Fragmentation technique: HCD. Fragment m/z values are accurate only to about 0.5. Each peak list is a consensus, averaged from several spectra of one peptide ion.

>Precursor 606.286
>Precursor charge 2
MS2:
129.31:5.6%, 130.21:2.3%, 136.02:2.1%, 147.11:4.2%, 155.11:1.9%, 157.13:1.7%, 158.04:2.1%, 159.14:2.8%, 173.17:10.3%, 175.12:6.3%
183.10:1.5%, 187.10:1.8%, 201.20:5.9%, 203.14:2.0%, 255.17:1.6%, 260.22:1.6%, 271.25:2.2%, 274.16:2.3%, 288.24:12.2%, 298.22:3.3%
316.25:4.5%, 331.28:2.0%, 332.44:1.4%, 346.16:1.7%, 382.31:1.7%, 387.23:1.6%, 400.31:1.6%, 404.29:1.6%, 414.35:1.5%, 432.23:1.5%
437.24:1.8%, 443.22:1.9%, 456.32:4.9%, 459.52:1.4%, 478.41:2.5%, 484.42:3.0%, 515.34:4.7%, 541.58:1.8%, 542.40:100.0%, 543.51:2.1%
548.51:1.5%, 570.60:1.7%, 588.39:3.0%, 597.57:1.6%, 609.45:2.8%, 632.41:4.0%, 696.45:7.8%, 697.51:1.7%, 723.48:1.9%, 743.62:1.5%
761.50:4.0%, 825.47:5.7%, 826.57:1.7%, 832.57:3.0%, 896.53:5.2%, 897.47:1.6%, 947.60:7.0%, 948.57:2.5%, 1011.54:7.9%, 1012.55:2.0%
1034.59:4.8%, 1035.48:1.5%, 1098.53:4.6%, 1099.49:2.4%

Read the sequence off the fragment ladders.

The precursor has m/z 606.286 and charge 2+, which gives a neutral mass of 1210.557 Da.

The y-ion series, read from the C-terminus, with a start of 19.018 (water plus a proton):
y1 147.11: +128.09 = K/Q
y3 331.28: +184.17 = a gap, perhaps A + L/I, or P + S
y4 478.41: +147.13 = a mass that would fit F, or M(+15.99)
y5 609.45: +131.04 = M
y6 696.45: +87.00 = S
y7 825.47: +129.02 = E
y8 896.53: +71.06 = A
y9 1011.54: +115.01 = D
y10 1098.53: +86.99 = S
Gap from the last y ion to MH+: 113.03 = L/I

b series (read from the N-terminus; start 1.007, a proton):
b2 201.20: +200.19 = a gap, perhaps A + E, or C + P, or L/I + S, or T + V
b3 316.25: +115.05 = D

Result: LSDAESM[gap 147.13][gap 184.17](K/Q), incomplete where a mass is shown. Mass does not tell L from I, so L stands for either.

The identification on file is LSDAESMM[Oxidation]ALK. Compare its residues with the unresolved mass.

M[Oxidation] accounts for the 147.13 gap (calc. 147.035).
AL accounts for the 184.17 gap (calc. 184.121).
Whole peptide: calculated 1210.557 Da, measured 1210.557.

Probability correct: 85%
Other candidates: LSDAESM[Oxidation]MALK (15%)
Matched peaks for the leading candidate:
  147.11 y1
  173.17 a2
  201.20 b2
  288.24 a3
  298.22 b3-H2O
  316.25 b3
  331.28 y3
  478.41 y4
  609.45 y5
  696.45 y6
  697.51 y6 13C
  825.47 y7
  826.57 y7 13C
  896.53 y8
  897.47 y8 13C
  1011.54 y9
  1012.55 y9 13C
  1098.53 y10
  1099.49 y10 13C